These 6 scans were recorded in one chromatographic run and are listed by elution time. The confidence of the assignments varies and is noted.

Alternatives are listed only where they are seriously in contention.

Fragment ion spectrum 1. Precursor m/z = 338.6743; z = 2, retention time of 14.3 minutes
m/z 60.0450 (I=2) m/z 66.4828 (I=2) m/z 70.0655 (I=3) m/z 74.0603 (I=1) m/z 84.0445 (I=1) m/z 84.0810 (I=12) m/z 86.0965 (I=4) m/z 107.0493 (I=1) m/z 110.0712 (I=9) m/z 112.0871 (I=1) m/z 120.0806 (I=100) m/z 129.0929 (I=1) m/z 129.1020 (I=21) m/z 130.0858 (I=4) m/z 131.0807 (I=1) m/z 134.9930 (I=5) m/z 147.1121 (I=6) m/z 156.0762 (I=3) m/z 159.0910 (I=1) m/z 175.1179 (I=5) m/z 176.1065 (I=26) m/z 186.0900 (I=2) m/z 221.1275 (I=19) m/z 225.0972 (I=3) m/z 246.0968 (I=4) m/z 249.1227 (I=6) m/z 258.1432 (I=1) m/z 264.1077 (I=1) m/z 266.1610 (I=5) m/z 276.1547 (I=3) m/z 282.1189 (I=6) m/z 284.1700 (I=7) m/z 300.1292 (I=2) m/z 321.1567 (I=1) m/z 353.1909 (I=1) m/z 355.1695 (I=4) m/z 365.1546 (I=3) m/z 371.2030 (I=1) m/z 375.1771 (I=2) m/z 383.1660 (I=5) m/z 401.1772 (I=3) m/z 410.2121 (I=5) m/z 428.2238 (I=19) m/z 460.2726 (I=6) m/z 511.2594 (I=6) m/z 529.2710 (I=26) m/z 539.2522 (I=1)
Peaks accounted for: none
Leading candidate: no peptide assigned
Measured neutral mass: 675.334 Da

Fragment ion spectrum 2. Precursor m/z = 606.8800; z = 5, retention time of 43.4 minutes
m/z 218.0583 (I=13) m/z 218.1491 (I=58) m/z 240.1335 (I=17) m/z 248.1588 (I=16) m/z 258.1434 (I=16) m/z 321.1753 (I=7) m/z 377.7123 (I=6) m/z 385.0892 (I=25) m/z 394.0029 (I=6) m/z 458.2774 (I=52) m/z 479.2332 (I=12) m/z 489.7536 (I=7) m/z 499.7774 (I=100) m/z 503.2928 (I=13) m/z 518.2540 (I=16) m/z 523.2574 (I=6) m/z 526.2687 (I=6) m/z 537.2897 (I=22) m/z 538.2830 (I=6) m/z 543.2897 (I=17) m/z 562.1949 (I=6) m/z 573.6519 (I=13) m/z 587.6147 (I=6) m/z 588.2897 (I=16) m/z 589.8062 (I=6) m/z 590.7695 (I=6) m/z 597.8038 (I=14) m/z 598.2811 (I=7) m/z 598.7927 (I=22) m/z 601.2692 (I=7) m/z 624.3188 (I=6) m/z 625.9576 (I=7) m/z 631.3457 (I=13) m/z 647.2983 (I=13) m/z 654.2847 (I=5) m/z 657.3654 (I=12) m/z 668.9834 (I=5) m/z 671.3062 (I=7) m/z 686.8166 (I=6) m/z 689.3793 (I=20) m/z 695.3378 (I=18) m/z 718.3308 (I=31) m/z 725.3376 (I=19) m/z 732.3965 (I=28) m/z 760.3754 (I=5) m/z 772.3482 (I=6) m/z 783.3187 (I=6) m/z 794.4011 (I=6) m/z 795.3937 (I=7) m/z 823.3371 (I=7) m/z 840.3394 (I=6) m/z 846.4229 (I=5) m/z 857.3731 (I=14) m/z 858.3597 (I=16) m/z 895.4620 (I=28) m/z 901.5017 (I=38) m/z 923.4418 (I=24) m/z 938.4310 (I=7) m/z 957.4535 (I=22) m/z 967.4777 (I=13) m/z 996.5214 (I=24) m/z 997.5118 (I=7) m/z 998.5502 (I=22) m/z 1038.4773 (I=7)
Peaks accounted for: none
Leading candidate: no reliable match
Measured neutral mass: 3029.364 Da

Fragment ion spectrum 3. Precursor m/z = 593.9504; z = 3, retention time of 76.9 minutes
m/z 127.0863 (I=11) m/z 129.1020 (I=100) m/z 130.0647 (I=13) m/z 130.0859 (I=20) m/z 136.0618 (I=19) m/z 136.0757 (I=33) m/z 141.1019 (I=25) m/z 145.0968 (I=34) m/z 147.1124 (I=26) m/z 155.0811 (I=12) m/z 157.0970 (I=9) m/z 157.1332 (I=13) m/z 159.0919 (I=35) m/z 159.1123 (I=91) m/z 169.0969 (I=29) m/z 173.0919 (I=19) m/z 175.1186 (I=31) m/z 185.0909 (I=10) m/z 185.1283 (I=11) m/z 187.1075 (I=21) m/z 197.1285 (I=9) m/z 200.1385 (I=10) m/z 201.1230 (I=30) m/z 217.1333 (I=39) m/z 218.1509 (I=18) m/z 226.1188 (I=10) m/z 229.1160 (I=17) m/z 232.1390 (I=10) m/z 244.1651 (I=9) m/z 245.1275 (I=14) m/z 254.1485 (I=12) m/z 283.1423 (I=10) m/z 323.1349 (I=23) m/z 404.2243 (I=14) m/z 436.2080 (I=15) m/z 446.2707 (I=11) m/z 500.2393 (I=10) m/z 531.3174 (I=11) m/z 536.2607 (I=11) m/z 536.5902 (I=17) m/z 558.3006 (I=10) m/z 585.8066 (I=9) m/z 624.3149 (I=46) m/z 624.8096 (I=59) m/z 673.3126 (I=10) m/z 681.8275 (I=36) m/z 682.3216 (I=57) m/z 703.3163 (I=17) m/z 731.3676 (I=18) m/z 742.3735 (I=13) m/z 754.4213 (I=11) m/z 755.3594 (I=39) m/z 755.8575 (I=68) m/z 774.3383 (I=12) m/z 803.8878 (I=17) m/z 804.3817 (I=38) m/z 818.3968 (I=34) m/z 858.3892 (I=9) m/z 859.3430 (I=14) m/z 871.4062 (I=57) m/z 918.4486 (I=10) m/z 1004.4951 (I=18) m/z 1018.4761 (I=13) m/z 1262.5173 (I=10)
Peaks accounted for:
- 175.1186: y1 +R
- 404.2243: y3 +QT
- 624.8096: y10^2+
- 682.3216: y11^2+ +D
- 755.8575: y12^2+ +F
- 804.3817: y13^2+ +P
- 536.5902: y13^3+
- 173.0919: b2 +TA
- 673.3126: y11-H2O^2+
- 155.0811: b2-H2O
- 145.0968: a2
Leading candidate: TAPFDSRFPNENQTR, 90%
Molecular formula: C76H114N24O26
Error: -2.4 ppm
Intensity explained: 24%
From protein: Cytochrome c oxidase subunit 6B1 (EGK_10489, G7NM61)
Measured neutral mass: 1778.829 Da

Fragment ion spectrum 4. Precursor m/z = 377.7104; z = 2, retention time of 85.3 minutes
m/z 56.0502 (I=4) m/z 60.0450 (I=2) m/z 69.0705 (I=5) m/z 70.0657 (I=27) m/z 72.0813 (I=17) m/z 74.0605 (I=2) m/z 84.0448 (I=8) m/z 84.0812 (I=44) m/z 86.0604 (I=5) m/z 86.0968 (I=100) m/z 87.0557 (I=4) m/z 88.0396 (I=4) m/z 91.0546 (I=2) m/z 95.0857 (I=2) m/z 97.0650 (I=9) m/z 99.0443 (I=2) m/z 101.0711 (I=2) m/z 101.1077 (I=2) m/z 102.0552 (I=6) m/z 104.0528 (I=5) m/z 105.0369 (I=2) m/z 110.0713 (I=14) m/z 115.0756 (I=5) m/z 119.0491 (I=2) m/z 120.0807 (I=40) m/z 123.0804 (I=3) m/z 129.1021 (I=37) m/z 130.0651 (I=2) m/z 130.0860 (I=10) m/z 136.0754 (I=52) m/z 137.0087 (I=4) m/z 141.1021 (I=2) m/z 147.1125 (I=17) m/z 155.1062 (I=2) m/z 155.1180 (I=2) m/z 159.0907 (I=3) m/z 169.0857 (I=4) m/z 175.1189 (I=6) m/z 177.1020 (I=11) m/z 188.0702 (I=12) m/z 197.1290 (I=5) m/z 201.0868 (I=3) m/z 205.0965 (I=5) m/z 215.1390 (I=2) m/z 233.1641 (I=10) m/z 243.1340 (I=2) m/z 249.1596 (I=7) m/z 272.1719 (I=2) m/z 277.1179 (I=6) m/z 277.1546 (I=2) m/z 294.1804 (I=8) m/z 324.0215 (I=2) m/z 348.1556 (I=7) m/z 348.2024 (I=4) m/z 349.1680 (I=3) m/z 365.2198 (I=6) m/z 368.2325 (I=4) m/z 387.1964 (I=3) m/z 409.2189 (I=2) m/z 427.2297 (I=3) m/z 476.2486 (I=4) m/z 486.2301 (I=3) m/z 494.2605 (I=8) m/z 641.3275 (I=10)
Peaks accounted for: none
Leading candidate: unassigned
Measured neutral mass: 753.406 Da

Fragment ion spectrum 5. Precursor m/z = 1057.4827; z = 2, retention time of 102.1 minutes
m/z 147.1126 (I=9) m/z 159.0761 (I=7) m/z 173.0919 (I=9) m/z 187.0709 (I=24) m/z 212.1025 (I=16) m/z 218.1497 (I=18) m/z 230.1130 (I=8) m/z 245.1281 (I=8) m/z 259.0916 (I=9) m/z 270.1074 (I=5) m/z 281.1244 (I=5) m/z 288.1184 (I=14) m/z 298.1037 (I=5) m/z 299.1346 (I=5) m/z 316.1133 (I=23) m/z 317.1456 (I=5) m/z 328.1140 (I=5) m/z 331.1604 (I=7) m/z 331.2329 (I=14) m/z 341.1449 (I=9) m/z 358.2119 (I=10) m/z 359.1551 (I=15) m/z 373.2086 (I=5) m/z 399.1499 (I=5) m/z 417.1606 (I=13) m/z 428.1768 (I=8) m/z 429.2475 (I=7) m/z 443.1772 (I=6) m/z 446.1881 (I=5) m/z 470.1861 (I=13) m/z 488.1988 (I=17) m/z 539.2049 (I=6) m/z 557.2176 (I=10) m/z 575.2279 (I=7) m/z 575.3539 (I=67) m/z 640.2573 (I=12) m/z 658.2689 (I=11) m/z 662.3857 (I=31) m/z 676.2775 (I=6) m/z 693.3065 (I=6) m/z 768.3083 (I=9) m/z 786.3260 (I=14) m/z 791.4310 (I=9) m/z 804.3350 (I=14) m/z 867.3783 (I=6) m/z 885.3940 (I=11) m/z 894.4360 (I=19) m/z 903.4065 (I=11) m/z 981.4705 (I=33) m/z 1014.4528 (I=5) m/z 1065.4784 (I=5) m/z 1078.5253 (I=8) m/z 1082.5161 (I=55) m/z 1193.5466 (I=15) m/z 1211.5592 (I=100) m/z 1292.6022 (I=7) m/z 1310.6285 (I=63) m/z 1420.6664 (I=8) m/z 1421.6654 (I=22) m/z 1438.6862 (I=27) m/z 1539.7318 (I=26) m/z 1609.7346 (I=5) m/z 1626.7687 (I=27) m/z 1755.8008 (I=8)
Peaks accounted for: none
Leading candidate: no confident match
Measured neutral mass: 2112.951 Da

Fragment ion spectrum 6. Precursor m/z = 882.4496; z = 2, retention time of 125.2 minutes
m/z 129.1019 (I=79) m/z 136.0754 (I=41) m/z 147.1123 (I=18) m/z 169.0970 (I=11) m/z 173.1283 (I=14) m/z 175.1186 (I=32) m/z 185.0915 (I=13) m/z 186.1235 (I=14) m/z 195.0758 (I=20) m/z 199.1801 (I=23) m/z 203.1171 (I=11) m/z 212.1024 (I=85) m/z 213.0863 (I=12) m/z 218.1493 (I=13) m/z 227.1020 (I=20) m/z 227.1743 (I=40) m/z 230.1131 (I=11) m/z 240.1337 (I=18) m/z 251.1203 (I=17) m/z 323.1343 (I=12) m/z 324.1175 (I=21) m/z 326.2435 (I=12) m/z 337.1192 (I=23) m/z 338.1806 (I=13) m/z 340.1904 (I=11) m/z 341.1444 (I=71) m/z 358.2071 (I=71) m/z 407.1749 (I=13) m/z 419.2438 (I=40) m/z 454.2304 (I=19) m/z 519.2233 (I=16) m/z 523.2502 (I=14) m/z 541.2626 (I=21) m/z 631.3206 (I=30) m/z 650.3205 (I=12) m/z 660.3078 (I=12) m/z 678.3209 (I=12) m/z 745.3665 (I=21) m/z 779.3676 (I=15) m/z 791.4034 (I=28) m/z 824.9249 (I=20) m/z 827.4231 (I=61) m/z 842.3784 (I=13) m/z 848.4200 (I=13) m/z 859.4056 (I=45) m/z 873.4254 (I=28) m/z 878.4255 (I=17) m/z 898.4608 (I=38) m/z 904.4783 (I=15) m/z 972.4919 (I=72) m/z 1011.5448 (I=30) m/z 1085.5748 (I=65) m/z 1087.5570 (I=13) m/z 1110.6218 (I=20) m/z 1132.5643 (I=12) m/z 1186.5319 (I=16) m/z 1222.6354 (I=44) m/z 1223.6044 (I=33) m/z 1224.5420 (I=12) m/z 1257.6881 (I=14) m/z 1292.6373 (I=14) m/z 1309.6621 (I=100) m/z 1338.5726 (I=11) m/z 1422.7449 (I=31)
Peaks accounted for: none
Leading candidate: no reliable match
Measured neutral mass: 1762.885 Da
Seems to contain ions of: NPEISHLLNNPDIMR (2+, m/z 881.95): y1 175.1186, b2 212.1024, b3 341.1444, y3 419.2438, b4 454.2304, b5 541.2626, y5 631.3206, b6 678.3209, y6 745.3665, b7 791.4034, y7 859.4056, y8 972.4919, y9 1085.5748, y10 1222.6354, y11 1309.6621, y12 1422.7449

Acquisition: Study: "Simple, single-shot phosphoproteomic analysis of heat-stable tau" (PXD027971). Organisms in this study: Macaca mulatta and Rattus norvegicus. Heat-stable (boiled, high salt, beta-mercaptoethanol) brain lysate; DTT or TCEP reduction, iodoacetamide alkylation, trypsin digestion, C18 desalting; total or TiO2-enriched phosphopeptides; nanoAcquity C18 140 min gradient, Q Exactive Plus, top-20 DDA HCD. Digestion enzyme: trypsin.